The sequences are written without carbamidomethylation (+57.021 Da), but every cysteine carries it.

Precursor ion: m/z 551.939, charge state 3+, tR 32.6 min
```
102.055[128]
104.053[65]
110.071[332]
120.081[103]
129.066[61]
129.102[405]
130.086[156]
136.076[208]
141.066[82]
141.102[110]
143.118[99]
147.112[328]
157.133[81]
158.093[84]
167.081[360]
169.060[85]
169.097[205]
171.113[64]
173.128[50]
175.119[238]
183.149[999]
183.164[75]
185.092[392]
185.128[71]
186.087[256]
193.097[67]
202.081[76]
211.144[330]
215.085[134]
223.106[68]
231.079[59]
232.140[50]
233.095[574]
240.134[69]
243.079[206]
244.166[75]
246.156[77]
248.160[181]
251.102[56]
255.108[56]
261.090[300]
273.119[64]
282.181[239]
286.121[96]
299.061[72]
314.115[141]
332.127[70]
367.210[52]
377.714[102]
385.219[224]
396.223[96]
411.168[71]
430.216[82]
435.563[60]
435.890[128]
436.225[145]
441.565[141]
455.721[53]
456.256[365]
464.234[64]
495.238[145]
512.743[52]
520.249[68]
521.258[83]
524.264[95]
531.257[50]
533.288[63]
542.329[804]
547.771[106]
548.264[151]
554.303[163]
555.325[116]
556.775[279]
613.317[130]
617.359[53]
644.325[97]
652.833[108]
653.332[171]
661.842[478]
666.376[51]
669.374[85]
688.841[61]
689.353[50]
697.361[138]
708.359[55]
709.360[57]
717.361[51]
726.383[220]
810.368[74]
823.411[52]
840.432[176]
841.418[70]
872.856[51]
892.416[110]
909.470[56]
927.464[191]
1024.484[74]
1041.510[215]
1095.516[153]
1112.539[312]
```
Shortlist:
1) EMAPIANSNGNVAHTK 0.99
Molecular formula: C68H112N22O24S
Monoisotopic mass: 1652.7941 Da
Share of listed intensity explained: 65%
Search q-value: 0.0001
Protein's organism: Marchantia polymorpha
Peak annotations: {"a(1)": 102.055, "imm M": 104.053, "imm H": 110.071, "y(1)-H2O": 129.102, "y(1)-NH3": 130.086, "internal AP-CO": 141.102, "internal VA-CO": 143.118, "y(1)": 147.112, "internal IA-CO": 157.133, "internal AN-CO": 158.093, "internal AP": 169.097, "internal VA": 171.113, "internal PI-CO": 183.149, "internal IA": 185.128, "internal AN": 186.087, "internal NS": 202.081, "internal PI": 211.144, "a(2)": 233.095, "b(2)-H2O": 243.079, "y(2)": 248.160, "internal ANS-H2O": 255.108, "b(2)": 261.090, "internal ANS": 273.119, "internal API": 282.181, "b(3)-H2O": 314.115, "b(3)": 332.127, "y(3)-H2O": 367.210, "y(3)": 385.219, "internal PIAN": 396.223, "b(4)-H2O": 411.168, "y(13)+++": 441.565, "y(9)-NH3++": 455.721, "y(4)": 456.256, "y(9)++": 464.234, "y(10)-NH3++": 512.743, "y(10)++": 521.258, "y(11)-H2O++": 547.771, "y(11)-NH3++": 548.264, "y(5)": 555.325, "y(11)++": 556.775, "y(12)++": 613.317, "y(13)-H2O++": 652.833, "y(13)-NH3++": 653.332, "y(13)++": 661.842, "y(14)++": 697.361, "y(7)-NH3": 709.360, "y(7)": 726.383, "y(8)-NH3": 823.411, "y(8)": 840.432, "y(9)": 927.464, "y(10)-NH3": 1024.484, "y(10)": 1041.510, "y(11)-NH3": 1095.516, "y(11)": 1112.539}

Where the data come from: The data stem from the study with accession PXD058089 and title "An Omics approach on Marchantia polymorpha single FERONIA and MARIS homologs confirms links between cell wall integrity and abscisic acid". The material is from Marchantia polymorpha. Conditions of this sample: run type: fraction series; material: thallus with rhizoids; pooled conditions: Tak-1, Tak-2, Mpfer-1, Mpmri-1; extract: strong cation exchange fractionation; fraction: SCX fraction 7. Enzymatic digestion was performed using trypsin. The measurements used Q Exactive Plus as the mass spectrometer and HCD for fragmentation.